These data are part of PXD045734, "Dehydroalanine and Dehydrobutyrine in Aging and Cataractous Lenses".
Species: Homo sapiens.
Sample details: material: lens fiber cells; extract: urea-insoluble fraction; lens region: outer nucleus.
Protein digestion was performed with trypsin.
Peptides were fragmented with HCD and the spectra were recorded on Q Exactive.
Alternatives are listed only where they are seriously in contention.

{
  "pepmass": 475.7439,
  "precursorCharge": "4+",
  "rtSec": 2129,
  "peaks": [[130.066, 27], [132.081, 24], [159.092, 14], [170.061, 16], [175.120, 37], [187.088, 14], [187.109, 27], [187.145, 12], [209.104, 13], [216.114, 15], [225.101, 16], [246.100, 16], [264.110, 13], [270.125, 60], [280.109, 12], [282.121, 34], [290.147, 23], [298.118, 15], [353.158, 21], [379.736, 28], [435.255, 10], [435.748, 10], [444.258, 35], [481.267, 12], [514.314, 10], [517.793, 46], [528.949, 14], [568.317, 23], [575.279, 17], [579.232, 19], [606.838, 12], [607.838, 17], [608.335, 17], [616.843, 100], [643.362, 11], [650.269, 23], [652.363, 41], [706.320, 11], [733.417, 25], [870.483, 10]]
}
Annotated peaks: 159.092 is immonium W, 175.120 is y1, 209.104 is internal-HA, 225.101 is internal-SH, 264.110 is internal-GSH-H2O, 282.121 is internal-GSH, 298.118 is b2-H2O, 353.158 is internal-GSHA, 379.736 is y6 2+, 435.255 is y7-H2O 2+, 435.748 is y7-NH3 2+, 444.258 is y7 2+, 514.314 is y4-NH3, 517.793 is y8 2+, 528.949 is y14 3+, 568.317 is y9 2+, 579.232 is b5-H2O, 607.838 is y10-H2O 2+, 608.335 is y10-NH3 2+, 616.843 is y10 2+, 643.362 is y11-H2O 2+, 650.269 is b6-H2O, 652.363 is y11 2+, 870.483 is y7-NH3
Peptide candidates: {"EWGSHAPTFQ[+0.9840]VQSIRR": 0.75, "EWGSHAPTFQVQ[+0.9840]SIRR": 0.20}
Protein's organism: Homo sapiens